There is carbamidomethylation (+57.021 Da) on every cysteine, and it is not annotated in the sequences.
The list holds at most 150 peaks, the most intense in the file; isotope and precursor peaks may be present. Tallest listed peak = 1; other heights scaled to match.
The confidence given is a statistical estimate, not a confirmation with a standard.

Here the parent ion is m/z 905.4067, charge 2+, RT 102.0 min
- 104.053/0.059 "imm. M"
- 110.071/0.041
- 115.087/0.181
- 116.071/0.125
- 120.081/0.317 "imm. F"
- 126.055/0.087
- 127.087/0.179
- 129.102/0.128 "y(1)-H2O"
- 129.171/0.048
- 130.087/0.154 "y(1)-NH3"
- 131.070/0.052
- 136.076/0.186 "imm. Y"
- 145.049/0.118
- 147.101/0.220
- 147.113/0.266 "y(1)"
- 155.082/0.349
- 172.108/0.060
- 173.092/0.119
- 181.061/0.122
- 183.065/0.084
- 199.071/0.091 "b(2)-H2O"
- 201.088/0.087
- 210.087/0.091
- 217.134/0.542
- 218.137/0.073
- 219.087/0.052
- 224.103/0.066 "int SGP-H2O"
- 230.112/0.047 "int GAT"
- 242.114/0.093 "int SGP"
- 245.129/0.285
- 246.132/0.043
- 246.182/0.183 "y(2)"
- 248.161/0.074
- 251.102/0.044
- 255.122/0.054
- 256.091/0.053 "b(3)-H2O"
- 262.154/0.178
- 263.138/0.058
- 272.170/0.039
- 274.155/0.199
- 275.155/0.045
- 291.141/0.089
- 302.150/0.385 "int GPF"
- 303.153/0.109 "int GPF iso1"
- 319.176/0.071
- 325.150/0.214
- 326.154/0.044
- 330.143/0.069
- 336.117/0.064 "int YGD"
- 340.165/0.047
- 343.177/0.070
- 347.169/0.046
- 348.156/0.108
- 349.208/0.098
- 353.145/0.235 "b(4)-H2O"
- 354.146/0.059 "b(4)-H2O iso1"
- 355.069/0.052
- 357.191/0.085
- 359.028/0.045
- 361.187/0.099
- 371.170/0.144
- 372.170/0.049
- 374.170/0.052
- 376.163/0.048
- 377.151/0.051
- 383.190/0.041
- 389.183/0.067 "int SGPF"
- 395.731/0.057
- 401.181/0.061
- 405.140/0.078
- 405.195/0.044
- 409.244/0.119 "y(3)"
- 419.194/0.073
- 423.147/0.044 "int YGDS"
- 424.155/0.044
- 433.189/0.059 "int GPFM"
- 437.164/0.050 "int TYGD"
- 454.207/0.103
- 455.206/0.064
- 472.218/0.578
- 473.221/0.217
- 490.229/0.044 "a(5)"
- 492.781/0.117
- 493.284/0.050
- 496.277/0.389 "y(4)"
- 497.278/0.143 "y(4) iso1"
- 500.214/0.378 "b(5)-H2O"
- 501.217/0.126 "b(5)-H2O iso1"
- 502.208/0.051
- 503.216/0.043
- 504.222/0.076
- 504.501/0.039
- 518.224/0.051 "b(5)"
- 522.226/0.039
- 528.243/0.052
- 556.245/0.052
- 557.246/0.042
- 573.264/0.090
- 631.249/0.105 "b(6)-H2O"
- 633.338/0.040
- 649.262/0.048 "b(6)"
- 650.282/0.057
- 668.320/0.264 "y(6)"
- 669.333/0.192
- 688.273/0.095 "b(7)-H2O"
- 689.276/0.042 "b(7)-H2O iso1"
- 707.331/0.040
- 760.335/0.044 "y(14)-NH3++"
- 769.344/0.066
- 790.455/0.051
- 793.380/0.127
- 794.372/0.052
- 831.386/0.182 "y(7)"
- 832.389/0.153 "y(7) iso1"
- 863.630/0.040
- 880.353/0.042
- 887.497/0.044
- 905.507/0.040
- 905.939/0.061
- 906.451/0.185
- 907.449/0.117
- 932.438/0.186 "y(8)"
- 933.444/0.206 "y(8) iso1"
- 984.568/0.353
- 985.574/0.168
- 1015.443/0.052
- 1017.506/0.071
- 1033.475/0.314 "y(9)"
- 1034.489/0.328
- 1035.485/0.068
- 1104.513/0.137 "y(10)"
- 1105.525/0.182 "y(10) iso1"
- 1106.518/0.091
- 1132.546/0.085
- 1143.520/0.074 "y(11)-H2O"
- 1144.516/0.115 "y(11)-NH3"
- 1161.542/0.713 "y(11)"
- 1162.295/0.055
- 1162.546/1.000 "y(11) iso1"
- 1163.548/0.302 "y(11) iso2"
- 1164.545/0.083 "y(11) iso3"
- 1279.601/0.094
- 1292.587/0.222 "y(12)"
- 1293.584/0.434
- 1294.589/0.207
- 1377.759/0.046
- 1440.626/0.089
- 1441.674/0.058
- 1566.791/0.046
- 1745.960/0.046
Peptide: ESGPFMGATTYGDSYVK
Estimated confidence: very strong, 99%
Could also be: none
Calculated monoisotopic mass: 1808.7927 Da | Mass error: +3.4 ppm | Matched intensity: 44% | Order not shown by the fragments: E1-F5, G12-D13

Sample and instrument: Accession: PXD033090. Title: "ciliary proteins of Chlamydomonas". The sample derives from Chlamydomonas reinhardtii. Digestion: trypsin. Instrument = Q Exactive HF; fragmentation = HCD.